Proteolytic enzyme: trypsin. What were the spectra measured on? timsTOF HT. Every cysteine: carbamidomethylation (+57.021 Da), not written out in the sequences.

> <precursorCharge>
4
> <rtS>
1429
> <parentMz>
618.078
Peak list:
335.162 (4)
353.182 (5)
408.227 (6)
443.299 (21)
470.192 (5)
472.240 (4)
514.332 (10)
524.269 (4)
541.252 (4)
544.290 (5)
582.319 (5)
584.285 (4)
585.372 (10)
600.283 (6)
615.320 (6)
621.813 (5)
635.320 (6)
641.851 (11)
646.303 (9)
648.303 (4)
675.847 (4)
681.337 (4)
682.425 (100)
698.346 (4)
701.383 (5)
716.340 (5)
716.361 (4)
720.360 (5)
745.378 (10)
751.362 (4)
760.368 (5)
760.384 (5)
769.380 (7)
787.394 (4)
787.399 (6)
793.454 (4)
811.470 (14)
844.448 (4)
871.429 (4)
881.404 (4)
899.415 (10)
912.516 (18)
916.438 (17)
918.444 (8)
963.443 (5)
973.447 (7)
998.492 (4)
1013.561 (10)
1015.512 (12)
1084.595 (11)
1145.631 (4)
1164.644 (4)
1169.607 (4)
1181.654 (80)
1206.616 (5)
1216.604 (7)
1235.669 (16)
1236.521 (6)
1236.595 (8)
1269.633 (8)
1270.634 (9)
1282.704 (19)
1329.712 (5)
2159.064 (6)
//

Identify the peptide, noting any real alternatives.
GNVDTKTAEVATTPATTEPAAPAKK
Assignment confidence: firm, 99%
Close rivals: none found

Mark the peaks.
internal PAAPA: 408.23
y_4: 443.30
b_5-NH3: 470.19
y_5: 514.33
y_12-H2O^2: 582.32
y_6: 585.37
y_13^2: 641.85
y_7: 682.43
b_7-H2O: 698.35
b_7: 716.36
b_15-NH3^2: 720.36
b_8-H2O: 769.38
b_8: 787.39
y_8-H2O: 793.45
y_8: 811.47
b_9-NH3: 899.42
y_9: 912.52
b_9: 916.44
b_10-NH3: 998.49
y_10: 1013.56
b_10: 1015.51
y_11: 1084.60
y_12: 1181.65
b_13-H2O: 1270.63
y_13: 1282.70